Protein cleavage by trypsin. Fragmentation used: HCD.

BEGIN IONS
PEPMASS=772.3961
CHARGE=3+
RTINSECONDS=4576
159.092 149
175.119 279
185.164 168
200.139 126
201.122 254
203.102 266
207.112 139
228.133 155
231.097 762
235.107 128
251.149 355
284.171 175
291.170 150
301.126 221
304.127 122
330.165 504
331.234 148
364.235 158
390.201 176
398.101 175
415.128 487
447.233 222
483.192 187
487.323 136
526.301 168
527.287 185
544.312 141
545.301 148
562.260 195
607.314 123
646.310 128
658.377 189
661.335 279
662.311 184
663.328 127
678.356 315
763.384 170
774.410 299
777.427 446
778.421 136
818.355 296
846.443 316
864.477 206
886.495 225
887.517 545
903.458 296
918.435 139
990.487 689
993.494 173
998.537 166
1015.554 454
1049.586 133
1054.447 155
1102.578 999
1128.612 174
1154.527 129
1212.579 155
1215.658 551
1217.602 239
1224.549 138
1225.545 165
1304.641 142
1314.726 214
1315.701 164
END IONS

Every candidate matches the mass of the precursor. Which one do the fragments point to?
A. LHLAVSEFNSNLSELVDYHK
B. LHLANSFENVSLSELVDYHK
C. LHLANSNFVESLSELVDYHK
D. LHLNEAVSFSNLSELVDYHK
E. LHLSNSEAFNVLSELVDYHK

Answer: D (LHLNEAVSFSNLSELVDYHK). Number of matched b and y ions: 12 for A, 10 for B, 10 for C, 14 for D and 10 for E.

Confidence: very strong
Explained peaks: 990.487 -> y8+ | 777.427 -> b7+ | 251.149 -> b2+ | 846.443 -> b8-H2O+ | 678.356 -> b6+ | 774.410 -> y6+ | 903.458 -> y7+ | 661.335 -> y5+ | 1217.602 -> y10+ | 447.233 -> y3+ | 562.260 -> y4+ | 284.171 -> y2+ | 364.235 -> b3+ | 1304.641 -> y11+ | 607.314 -> b5+
Probable second peptide in the scan: TEVLSEDLLQIER (2+, m/z 772.91): 175.119 -> y1+ | 231.097 -> b2+ | 330.165 -> b3+ | 545.301 -> y4+ | 886.495 -> y7+ | 1215.658 -> y10+ | 1314.726 -> y11+